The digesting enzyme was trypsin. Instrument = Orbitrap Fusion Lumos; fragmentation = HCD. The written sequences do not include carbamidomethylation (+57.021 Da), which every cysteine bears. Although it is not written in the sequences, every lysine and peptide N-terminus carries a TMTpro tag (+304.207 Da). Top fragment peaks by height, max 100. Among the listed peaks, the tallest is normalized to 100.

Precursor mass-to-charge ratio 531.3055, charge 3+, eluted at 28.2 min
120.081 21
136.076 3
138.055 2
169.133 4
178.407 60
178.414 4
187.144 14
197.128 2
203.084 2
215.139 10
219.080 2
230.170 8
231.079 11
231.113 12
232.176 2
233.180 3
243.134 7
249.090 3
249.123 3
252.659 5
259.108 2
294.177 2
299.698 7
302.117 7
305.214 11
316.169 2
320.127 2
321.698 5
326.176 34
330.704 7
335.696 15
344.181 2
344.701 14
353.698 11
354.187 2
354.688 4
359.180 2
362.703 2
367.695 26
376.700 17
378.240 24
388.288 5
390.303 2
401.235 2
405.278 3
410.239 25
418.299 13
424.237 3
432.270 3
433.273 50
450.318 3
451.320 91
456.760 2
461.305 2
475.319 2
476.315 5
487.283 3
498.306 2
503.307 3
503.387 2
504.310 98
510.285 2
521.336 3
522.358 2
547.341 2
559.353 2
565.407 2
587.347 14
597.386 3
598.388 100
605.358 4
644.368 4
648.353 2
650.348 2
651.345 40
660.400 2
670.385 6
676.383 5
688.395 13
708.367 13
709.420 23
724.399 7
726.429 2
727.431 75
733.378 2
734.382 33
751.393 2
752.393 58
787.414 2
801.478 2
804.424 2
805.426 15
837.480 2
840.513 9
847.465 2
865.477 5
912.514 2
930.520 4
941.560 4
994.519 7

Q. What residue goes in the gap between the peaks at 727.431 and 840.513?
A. Subtraction gives 113.082, which matches the residue mass of leucine or isoleucine (L/I) (113.084).

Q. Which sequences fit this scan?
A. QAM(+15.99)TLEFK - 99%

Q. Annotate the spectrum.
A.
m/z 598.388: y2
m/z 504.310: b2
m/z 451.320: y1
m/z 727.431: y3
m/z 752.393: b4
m/z 433.273: b1
m/z 651.345: b3
m/z 734.382: b4-H2O
m/z 709.420: y3-H2O
m/z 120.081: Imm-F
m/z 187.144: TL-CO internal
m/z 587.347: b3-CH4SO
m/z 688.395: b4-CH4SO
m/z 231.079: M(+15.99)T-H2O internal
m/z 305.214: cleaved tag
m/z 215.139: TL internal
m/z 840.513: y4
m/z 299.698: y2++
m/z 243.134: LE internal
m/z 724.399: a4
m/z 994.519: b6
m/z 302.117: AM(+15.99)T-H2O internal
m/z 476.315: a2
m/z 865.477: b5
m/z 941.560: y5
m/z 930.520: b6-CH4SO
m/z 487.283: b2-NH3
m/z 405.278: a1
m/z 249.090: M(+15.99)T internal
m/z 801.478: b5-CH4SO
m/z 197.128: TL-H2O internal
m/z 344.181: TLE internal
m/z 320.127: AM(+15.99)T internal
m/z 837.480: a5
m/z 847.465: b5-H2O
m/z 219.080: AM(+15.99) internal

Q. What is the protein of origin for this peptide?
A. Serine hydroxymethyltransferase, cytosolic (SHMT1, P34896), residues 318 to 325.

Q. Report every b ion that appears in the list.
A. b1, b2, b3, b4, b5 and b6.

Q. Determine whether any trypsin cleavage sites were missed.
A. Missed sites: 0.